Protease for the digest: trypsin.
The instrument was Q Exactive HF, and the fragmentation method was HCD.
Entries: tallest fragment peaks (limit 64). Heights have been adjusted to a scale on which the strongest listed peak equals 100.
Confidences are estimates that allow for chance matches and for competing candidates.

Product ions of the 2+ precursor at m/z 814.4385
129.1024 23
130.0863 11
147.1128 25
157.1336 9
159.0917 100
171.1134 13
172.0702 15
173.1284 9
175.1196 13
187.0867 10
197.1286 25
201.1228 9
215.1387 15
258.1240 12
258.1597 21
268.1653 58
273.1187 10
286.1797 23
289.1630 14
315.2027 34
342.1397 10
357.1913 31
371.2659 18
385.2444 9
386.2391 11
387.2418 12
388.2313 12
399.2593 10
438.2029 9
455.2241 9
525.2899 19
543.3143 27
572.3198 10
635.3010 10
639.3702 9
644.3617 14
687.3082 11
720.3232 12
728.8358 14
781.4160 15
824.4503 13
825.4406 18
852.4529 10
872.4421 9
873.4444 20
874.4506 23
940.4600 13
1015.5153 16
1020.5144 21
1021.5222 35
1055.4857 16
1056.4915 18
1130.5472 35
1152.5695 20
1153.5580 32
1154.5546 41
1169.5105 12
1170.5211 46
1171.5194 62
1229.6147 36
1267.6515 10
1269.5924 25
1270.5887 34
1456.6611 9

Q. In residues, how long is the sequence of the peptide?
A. 15 residues in total.

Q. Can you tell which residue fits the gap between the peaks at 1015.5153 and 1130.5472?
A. The observed gap, 115.0319, agrees with the residue mass of aspartate (D), 115.0269.

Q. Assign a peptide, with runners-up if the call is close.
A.
#1 ITAIVDYAHTPDALK (confidence 0.99)

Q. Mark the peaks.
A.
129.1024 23 y1-H2O
130.0863 11 y1-NH3
147.1128 25 y1
157.1336 9 ?
159.0917 100 ?
171.1134 13 ?
172.0702 15 ?
173.1284 9 ?
175.1196 13 ?
187.0867 10 ?
197.1286 25 b2-H2O
201.1228 9 ?
215.1387 15 b2
258.1240 12 ?
258.1597 21 ?
268.1653 58 b3-H2O
273.1187 10 ?
286.1797 23 b3
289.1630 14 ?
315.2027 34 ?
342.1397 10 ?
357.1913 31 ?
371.2659 18 a4
385.2444 9 int. TAIV
386.2391 11 ?
387.2418 12 ?
388.2313 12 ?
399.2593 10 b4
438.2029 9 ?
455.2241 9 ?
525.2899 19 ?
543.3143 27 y5
572.3198 10 ?
635.3010 10 ?
639.3702 9 ?
644.3617 14 y6
687.3082 11 ?
720.3232 12 ?
728.8358 14 ?
781.4160 15 y7
824.4503 13 ?
825.4406 18 ?
852.4529 10 y8
872.4421 9 ?
873.4444 20 ?
874.4506 23 ?
940.4600 13 ?
1015.5153 16 y9
1020.5144 21 ?
1021.5222 35 ?
1055.4857 16 ?
1056.4915 18 ?
1130.5472 35 y10
1152.5695 20 ?
1153.5580 32 ?
1154.5546 41 ?
1169.5105 12 ?
1170.5211 46 ?
1171.5194 62 ?
1229.6147 36 y11
1267.6515 10 ?
1269.5924 25 ?
1270.5887 34 ?
1456.6611 9 ?

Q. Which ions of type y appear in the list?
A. y1, y5, y6, y7, y8, y9, y10 and y11.

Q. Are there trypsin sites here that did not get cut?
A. No site was missed.

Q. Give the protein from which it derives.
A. UDP-N-acetylmuramoyl-L-alanyl-D-glutamate--2,6-diaminopimelate ligase (murE, A0ABY0U0Y7, Maribacter dokdonensis), residues 339 to 353; the same sequence is also encoded elsewhere (other genes: 1).